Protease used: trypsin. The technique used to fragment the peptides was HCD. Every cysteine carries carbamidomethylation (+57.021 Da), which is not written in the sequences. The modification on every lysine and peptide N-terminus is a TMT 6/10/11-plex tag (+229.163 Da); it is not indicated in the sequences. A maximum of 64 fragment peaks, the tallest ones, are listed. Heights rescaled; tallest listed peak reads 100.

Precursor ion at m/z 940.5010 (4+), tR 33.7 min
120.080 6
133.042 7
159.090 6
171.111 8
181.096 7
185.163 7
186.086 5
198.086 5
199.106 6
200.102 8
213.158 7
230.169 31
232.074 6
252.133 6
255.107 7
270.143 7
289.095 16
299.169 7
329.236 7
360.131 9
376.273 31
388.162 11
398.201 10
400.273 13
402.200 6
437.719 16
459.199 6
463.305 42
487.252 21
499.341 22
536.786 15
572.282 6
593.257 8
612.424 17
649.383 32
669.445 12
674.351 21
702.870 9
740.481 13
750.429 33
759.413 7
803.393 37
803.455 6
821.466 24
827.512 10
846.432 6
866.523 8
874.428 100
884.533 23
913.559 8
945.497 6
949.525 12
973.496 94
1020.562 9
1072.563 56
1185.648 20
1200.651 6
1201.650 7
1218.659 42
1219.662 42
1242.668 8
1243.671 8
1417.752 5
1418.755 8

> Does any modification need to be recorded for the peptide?
Modifications to report: none.

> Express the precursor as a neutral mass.
3757.975 Da; that is (m/z − 1.00728) times 4.

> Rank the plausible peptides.
ELSDEAVVLGQSVTLACQVLAQPTAQATWSK (prob. 0.99)

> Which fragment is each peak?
{"376.273": "y(1) +K", "463.305": "y(2) +S", "649.383": "y(3) +W", "750.429": "y(4) +T", "821.466": "y(5) +A", "949.525": "y(6) +Q", "1020.562": "y(7) +A", "1218.659": "y(9) +PT", "1417.752": "y(11) +AQ", "674.351": "b(4)", "803.393": "b(5) +E", "874.428": "b(6) +A", "973.496": "b(7) +V", "1072.563": "b(8) +V", "1185.648": "b(9) +L", "1242.668": "b(10) +G", "803.455": "y(5)-18", "1200.651": "y(9)-18", "846.432": "a(6)", "945.497": "a(7)", "171.111": "internal-AV", "181.096": "internal-PT-18", "185.163": "internal-VL-28", "186.086": "internal-GQ", "199.106": "internal-PT", "200.102": "internal-AQ", "213.158": "internal-VL", "232.074": "internal-AC", "252.133": "internal-PTA-18", "270.143": "internal-PTA", "289.095": "internal-CQ", "299.169": "internal-LGQ", "360.131": "internal-ACQ", "388.162": "internal-CQV", "398.201": "internal-AQPT", "459.199": "internal-ACQV", "133.042": "Imm-C(cam)", "159.090": "Imm-W", "230.169": "intact tag", "1201.650": "y(9)-18+i", "1219.662": "y(9)+i", "1243.671": "b(10)+i", "1418.755": "y(11)+i"}

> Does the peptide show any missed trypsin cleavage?
Count: 0.